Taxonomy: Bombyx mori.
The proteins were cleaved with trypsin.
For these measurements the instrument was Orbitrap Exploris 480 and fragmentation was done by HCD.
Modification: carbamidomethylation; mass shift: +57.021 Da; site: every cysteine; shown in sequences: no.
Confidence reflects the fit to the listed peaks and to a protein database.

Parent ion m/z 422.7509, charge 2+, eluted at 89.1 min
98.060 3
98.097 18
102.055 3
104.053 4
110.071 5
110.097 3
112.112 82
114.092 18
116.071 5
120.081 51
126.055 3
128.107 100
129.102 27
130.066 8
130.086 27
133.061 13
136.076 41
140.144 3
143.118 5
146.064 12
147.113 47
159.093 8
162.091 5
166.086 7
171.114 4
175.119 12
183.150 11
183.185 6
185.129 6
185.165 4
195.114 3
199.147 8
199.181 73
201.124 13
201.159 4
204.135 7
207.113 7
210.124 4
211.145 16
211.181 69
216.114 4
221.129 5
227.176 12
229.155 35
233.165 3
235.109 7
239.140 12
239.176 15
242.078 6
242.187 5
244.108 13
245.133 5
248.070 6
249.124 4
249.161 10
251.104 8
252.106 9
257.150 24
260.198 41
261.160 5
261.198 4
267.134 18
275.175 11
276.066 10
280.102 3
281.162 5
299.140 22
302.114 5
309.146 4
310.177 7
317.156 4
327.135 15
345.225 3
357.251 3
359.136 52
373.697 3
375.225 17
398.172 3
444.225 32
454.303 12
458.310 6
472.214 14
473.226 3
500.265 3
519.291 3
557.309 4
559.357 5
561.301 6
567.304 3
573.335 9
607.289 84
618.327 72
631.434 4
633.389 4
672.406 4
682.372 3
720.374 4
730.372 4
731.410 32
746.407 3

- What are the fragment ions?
  199.181 is a2+, 618.327 is y5+, 359.136 is int GWD, 147.113 is y1+, 260.198 is y2+, 731.410 is y6+, 129.102 is y1-H2O+, 130.086 is y1-NH3+, 375.225 is y3+, 227.176 is b2+, 159.093 is Imm-W, 561.301 is y4+, 242.187 is y2-H2O+

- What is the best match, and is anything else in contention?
  LLGWDLK (confidence 0.99)